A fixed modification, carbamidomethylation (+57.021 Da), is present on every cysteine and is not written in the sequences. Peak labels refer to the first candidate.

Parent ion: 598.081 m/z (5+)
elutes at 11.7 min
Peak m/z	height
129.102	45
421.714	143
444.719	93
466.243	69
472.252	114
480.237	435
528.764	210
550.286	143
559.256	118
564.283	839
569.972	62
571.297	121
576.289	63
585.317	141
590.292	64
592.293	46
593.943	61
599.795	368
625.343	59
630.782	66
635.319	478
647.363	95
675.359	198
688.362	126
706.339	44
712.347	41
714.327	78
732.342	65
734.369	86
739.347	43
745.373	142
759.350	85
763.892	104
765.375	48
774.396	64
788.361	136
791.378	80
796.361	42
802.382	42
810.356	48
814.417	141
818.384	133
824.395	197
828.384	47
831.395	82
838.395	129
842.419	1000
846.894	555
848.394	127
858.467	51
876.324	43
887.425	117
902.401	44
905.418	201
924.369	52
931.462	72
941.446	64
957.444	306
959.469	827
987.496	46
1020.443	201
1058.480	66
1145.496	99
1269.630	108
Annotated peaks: 472.252 is y4, 745.373 is y6 +CI, 842.419 is y7 +P, 421.714 is y7(2+), 957.444 is y8 +D, 1145.496 is y10 +GM, 444.719 is b8(2+), 959.469 is b9 +A, 480.237 is b9(2+), 528.764 is b10(2+) +P, 564.283 is b11(2+) +A, 599.795 is b12(2+) +A, 1269.630 is b13 +A, 635.319 is b13(2+), 576.289 is b18(3+), 129.102 is y1-H2O
Best match: TVVHQHEGAPAAAPVSSSDGMDPCISHTK
ID confidence: 90%
Calculated monoisotopic mass: 2985.3709 Da
Bonds covered: 12 of 28
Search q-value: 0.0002
Protein: CHCH domain-containing protein (PPAR00522_LOCUS16366, A0A7S0YJP9)
Position in protein: 114-142
Order not shown by the fragments: T1-G8, P14-S18, G20-M21, C24-I25, S26-K29

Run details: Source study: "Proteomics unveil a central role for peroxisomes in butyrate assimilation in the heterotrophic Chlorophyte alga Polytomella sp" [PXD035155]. Derived from Polytomella sp. SAG 198.80. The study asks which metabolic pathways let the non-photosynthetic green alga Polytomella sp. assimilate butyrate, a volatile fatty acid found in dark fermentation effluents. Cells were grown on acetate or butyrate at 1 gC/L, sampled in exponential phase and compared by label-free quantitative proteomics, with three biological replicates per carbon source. Sample conditions: strain: SAG 198.80; material: cells; medium: HAP medium with acetate (1 gC/L); time: exponential growth phase. Enzymatic digestion was performed using trypsin. Measurements were performed with Q Exactive HF as the instrument.